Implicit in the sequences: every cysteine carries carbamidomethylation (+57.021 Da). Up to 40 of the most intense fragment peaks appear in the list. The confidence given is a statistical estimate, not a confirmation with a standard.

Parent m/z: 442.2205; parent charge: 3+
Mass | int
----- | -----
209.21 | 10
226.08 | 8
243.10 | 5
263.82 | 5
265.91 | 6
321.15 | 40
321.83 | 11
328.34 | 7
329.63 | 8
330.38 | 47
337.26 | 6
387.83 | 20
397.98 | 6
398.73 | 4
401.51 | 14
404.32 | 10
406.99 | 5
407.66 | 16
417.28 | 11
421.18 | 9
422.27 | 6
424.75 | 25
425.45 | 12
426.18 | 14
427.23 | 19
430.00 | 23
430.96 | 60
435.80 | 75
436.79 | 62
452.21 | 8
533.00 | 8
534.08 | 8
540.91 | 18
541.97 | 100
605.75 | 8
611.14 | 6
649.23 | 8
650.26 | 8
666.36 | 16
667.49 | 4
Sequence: NK[+15.9949]YEDEINKR
Posterior probability: 99%
PTMs: oxidation on K2; Mass error: -1.7 ppm; Explained intensity: 20%; Bonds covered: 6 of 9; Measured neutral mass: 1323.640 Da
Peak annotations: 209.21 = y3 2+, 265.91 = y4 2+, 330.38 = y5 2+, 387.83 = y6 2+, 404.32 = y9 3+ or b3-H2O, 417.28 = y3, 452.21 = y7 2+, 605.75 = y9 2+, 649.23 = b5-NH3, 666.36 = b5, 667.49 = b5 13C

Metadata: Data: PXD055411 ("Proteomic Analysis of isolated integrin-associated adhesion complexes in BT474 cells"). The sample was obtained from Homo sapiens. Sample conditions: strain: BT474; material: isolated integrin-associated adhesion complexes. Acquisition was done on LTQ FT. Fragment m/z values are accurate only to about 0.5.